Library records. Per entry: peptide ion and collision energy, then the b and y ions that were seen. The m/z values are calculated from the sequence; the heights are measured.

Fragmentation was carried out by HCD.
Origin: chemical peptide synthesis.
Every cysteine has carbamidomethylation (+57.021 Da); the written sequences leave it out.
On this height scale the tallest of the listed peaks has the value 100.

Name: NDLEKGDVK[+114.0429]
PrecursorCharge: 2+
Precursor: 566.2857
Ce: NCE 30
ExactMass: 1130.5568
#mz | Relative | assignment
230.0771 | 75 | b2
261.1557 | 100 | y1
343.1612 | 38 | b3
360.2242 | 30 | y2
451.7507 | 5 | y7++
472.2038 | 17 | b4
475.2511 | 7 | y3
509.2642 | 84 | y8++
532.2725 | 22 | y4
600.2988 | 2 | b5
657.3203 | 5 | b6
660.3675 | 26 | y5
772.3472 | 55 | b7
789.4101 | 53 | y6
871.4156 | 46 | b8
902.4942 | 51 | y7
1017.5211 | 20 | y8

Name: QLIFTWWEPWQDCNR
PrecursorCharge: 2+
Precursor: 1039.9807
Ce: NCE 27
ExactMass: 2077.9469
#mz | Relative | assignment
175.1190 | 2 | y1
242.1499 | 24 | b2
355.2340 | 26 | b3
449.1925 | 7 | y3
502.3024 | 6 | b4
564.2195 | 9 | y4
603.3501 | 5 | b5
692.2781 | 6 | y5
789.4294 | 4 | b6
862.8674 | 2 | y12++
878.3574 | 3 | y6
975.4101 | 100 | y7
1104.4528 | 44 | y8
1290.5320 | 62 | y9
1476.6113 | 36 | y10
1577.6591 | 25 | y11
1724.7274 | 25 | y12
1837.8115 | 6 | y13

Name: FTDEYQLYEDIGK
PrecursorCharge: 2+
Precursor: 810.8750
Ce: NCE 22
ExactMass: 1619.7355
#mz | Relative | assignment
147.1128 | 6 | y1
204.1343 | 65 | y2
249.1234 | 56 | b2
317.2183 | 19 | y3
364.1503 | 26 | b3
432.2453 | 29 | y4
493.1929 | 48 | b4
561.2878 | 42 | y5
564.7822 | 5 | y9++
656.2562 | 31 | b5
686.8170 | 8 | y11++
724.3512 | 100 | y6
737.3408 | 19 | y12++
784.3148 | 27 | b6
837.4352 | 84 | y7
897.3989 | 31 | b7
965.4938 | 85 | y8
1060.4622 | 13 | b8
1128.5571 | 76 | y9
1189.5048 | 8 | b9
1257.5997 | 26 | y10
1304.5317 | 11 | b10
1372.6267 | 79 | y11
1417.6158 | 15 | b11
1473.6744 | 10 | y12
1474.6372 | 6 | b12

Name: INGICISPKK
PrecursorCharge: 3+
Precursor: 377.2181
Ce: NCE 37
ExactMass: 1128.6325
#mz | Relative | assignment
147.1128 | 28 | y1
186.6339 | 1 | y3++
228.1343 | 8 | b2
230.1499 | 3 | y4++
275.2078 | 39 | y2
285.1557 | 34 | b3
366.7073 | 5 | y6++
372.2605 | 100 | y3
398.2398 | 2 | b4
459.2926 | 71 | y4
572.3766 | 15 | y5
732.4073 | 41 | y6
845.4913 | 3 | y7
902.5128 | 3 | y8

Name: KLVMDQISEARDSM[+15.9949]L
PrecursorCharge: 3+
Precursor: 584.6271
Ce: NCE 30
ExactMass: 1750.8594
#mz | Relative | assignment
132.1019 | 32 | y1
242.1863 | 8 | b2
279.1373 | 5 | y2
341.2547 | 15 | b3
358.1940 | 10 | b6++
458.2520 | 12 | b8++
472.2952 | 12 | b4
558.2919 | 8 | b10++
587.3221 | 24 | b5
636.3425 | 6 | b11++
637.2974 | 14 | y5
693.8559 | 13 | b12++
708.3345 | 29 | y6
715.3807 | 100 | b6
737.3719 | 37 | b13++
810.8896 | 47 | b14++
828.4648 | 20 | b7
837.3771 | 36 | y7
924.4091 | 87 | y8
1037.4932 | 10 | y9

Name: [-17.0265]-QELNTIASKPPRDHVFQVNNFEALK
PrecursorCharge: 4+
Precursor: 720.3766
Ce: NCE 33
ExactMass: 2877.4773
#mz | Relative | assignment
147.1128 | 57 | y1
241.0819 | 17 | b2
260.1969 | 30 | y2
331.2340 | 34 | y3
354.1660 | 32 | b3
460.2766 | 21 | y4
468.2089 | 9 | b4
524.2706 | 6 | b14+++
569.2566 | 61 | b5
606.3162 | 9 | b16+++
607.3450 | 25 | y5
649.0024 | 6 | b17+++
682.3406 | 15 | b6
717.3728 | 7 | b13++
720.0395 | 11 | b19+++
721.3879 | 97 | y6
723.3804 | 7 | y12++
733.0553 | 11 | y19+++
753.3777 | 9 | b7
770.7499 | 9 | y20+++
785.9023 | 67 | b14++
804.4325 | 7 | y21+++
835.4308 | 100 | y7
842.4468 | 7 | y22+++
907.4708 | 7 | y15++
908.9706 | 33 | b16++
934.4993 | 50 | y8
955.9972 | 62 | y16++
972.9999 | 18 | b17++
1022.5342 | 11 | b18++
1062.5579 | 20 | y9
1063.5607 | 21 | y18++
1099.0792 | 16 | y19++

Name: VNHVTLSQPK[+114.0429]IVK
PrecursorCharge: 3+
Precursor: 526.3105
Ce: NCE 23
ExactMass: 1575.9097
#mz | Relative | assignment
147.1128 | 6 | y1
214.1186 | 2 | b2
246.1812 | 4 | y2
276.1505 | 1 | b5++
332.6925 | 4 | b6++
349.7316 | 34 | y5++
351.1775 | 4 | b3
359.2653 | 3 | y3
376.2085 | 6 | b7++
413.7609 | 2 | y6++
440.2378 | 12 | b8++
450.2459 | 5 | b4
457.2769 | 5 | y7++
551.2936 | 7 | b5
601.4032 | 5 | y4
609.8331 | 2 | b10++
613.8770 | 2 | y10++
664.3777 | 11 | b6
666.3751 | 3 | b11++
682.4064 | 9 | y11++
698.4559 | 100 | y5
715.9094 | 4 | b12++
739.4279 | 2 | y12++
751.4097 | 10 | b7
826.5145 | 4 | y6
879.4683 | 9 | b8
913.5466 | 3 | y7

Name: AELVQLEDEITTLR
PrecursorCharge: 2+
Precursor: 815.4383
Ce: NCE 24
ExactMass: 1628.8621
#mz | Relative | assignment
175.1190 | 10 | y1
201.0870 | 31 | b2
288.2030 | 6 | y2
314.1711 | 100 | b3
389.2507 | 16 | y3
413.2395 | 45 | b4
490.2984 | 30 | y4
541.2980 | 20 | b5
603.3824 | 12 | y5
609.3223 | 15 | y10++
654.3821 | 22 | b6
658.8564 | 15 | y11++
715.3985 | 12 | y12++
732.4250 | 10 | y6
783.4247 | 6 | b7
847.4520 | 29 | y7
898.4517 | 2 | b8
976.4946 | 62 | y8
1027.4943 | 5 | b9
1089.5786 | 62 | y9
1140.5782 | 4 | b10
1217.6372 | 74 | y10
1241.6260 | 2 | b11
1316.7056 | 16 | y11
1429.7897 | 3 | y12

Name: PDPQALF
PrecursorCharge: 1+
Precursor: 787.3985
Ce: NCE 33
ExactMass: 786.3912
#mz | Relative | assignment
166.0863 | 7 | y1
213.0870 | 34 | b2
310.1397 | 7 | b3
438.1983 | 39 | b4
478.2660 | 5 | y4
509.2354 | 100 | b5
575.3188 | 70 | y5
622.3195 | 37 | b6

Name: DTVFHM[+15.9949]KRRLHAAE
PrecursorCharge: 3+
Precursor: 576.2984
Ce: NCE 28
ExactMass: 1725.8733
#mz | Relative | assignment
148.0604 | 11 | y1
217.0819 | 22 | b2
564.3088 | 11 | y9++
632.8382 | 44 | y10++
706.3724 | 100 | y11++
719.3802 | 6 | b11++
755.9066 | 61 | y12++